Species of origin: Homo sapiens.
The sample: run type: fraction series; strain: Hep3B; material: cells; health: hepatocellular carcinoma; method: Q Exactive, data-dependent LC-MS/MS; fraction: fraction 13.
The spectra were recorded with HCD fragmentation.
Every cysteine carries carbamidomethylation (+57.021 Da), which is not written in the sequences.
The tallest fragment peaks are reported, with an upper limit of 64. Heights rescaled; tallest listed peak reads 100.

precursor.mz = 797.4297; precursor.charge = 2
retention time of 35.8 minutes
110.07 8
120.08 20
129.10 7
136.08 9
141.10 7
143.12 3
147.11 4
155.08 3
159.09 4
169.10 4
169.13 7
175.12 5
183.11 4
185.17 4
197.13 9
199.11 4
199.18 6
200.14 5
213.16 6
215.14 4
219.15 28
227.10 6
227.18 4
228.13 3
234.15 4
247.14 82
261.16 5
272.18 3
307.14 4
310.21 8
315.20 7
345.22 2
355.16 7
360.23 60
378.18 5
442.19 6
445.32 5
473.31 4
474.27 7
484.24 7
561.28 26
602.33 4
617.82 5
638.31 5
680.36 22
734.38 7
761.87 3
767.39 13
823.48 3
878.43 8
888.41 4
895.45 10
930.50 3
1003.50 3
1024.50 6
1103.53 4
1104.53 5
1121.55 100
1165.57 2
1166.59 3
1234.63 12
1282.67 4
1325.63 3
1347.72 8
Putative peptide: FVLLPEQSPVSYSK
Reliability: 99%
Competing matches: nothing close
Mods: none
Chemical formula: C75H116N16O22
Monoisotopic mass: 1592.8450 Da
Mass error: -0.1 ppm
Explained intensity: 80%
Cleavages seen: 10 of 13
From protein: Ubiquitin carboxyl-terminal hydrolase 47 (USP47, Q96K76)
Position in protein: 825-838
Protein's organism: Homo sapiens
Matched peaks:
110.07 8 = unknown
120.08 20 = immonium F
129.10 7 = y1-H2O
136.08 9 = immonium Y
141.10 7 = unknown
143.12 3 = unknown
147.11 4 = y1
155.08 3 = unknown
159.09 4 = unknown
169.10 4 = unknown
169.13 7 = int. PV-CO
175.12 5 = unknown
183.11 4 = unknown
185.17 4 = int. VL-CO
197.13 9 = int. PV
199.11 4 = int. PE-CO
199.18 6 = int. LL-CO
200.14 5 = unknown
213.16 6 = int. VL
215.14 4 = unknown
219.15 28 = a2
227.10 6 = int. PE
227.18 4 = int. LL
228.13 3 = unknown
234.15 4 = y2
247.14 82 = b2
261.16 5 = unknown
272.18 3 = unknown
307.14 4 = unknown
310.21 8 = unknown
315.20 7 = unknown
345.22 2 = unknown
355.16 7 = int. PEQ
360.23 60 = b3
378.18 5 = unknown
442.19 6 = int. PEQS
445.32 5 = a4
473.31 4 = b4
474.27 7 = unknown
484.24 7 = y4
561.28 26 = y10^2+
602.33 4 = unknown
617.82 5 = y11^2+
638.31 5 = int. PEQSPV
680.36 22 = y6
734.38 7 = unknown
761.87 3 = unknown
767.39 13 = y7
823.48 3 = unknown
878.43 8 = y8-NH3
888.41 4 = unknown
895.45 10 = y8
930.50 3 = unknown
1003.50 3 = unknown
1024.50 6 = y9
1103.53 4 = y10-H2O
1104.53 5 = y10-NH3
1121.55 100 = y10
1165.57 2 = unknown
1166.59 3 = unknown
1234.63 12 = y11
1282.67 4 = unknown
1325.63 3 = unknown
1347.72 8 = y12